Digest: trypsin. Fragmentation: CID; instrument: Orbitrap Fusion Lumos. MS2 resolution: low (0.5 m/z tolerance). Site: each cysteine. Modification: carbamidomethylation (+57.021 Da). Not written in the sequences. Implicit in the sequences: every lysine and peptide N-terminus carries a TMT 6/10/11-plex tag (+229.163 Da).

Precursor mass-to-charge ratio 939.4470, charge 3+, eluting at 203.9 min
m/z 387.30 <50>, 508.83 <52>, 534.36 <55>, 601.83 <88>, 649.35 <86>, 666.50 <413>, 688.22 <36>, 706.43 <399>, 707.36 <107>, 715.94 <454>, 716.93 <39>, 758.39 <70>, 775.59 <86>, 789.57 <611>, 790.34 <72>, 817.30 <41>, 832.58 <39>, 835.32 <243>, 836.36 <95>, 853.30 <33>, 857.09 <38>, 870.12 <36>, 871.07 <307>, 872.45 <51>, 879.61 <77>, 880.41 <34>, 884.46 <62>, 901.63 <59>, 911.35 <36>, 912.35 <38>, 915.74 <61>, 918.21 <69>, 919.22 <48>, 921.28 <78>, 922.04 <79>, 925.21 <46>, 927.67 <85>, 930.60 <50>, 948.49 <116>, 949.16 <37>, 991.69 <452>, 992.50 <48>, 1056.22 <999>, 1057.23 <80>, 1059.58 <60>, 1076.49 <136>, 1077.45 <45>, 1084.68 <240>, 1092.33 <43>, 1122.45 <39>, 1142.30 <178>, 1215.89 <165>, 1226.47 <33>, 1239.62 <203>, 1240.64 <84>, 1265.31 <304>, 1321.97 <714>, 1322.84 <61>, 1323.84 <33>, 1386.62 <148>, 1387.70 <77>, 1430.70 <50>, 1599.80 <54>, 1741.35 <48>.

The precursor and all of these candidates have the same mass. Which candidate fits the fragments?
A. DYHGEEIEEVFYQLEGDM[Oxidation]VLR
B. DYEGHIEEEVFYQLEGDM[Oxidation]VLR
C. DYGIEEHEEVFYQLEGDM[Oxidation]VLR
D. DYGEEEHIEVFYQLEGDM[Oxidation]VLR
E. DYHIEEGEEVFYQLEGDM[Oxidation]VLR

E - DYHIEEGEEVFYQLEGDM[Oxidation]VLR.

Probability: 99%
Fragment matches: y3 387.30 | b6^2+ 508.83 | y4 534.36 | b8^2+ 601.83 | y5 649.35 | b9^2+ 666.50 | y6 706.43 | y6 iso1 707.36 | b10^2+ 715.94 | b4 758.39 | b11^2+ 789.57 | y7-18 817.30 | y7 835.32 | y7 iso1 836.36 | b12^2+ 871.07 | y14^2+ 872.45 | y8-18 930.60 | y8 948.49 | b14^2+ 991.69 | b15^2+ 1056.22 | y9-17 1059.58 | y9 1076.49 | y9 iso1 1077.45 | b16^2+ 1084.68 | b17^2+ 1142.30 | b18^2+ 1215.89 | y10 1239.62 | y10 iso1 1240.64 | b19^2+ 1265.31 | b20^2+ 1321.97 | y11 1386.62 | y11 iso1 1387.70 | b10 1430.70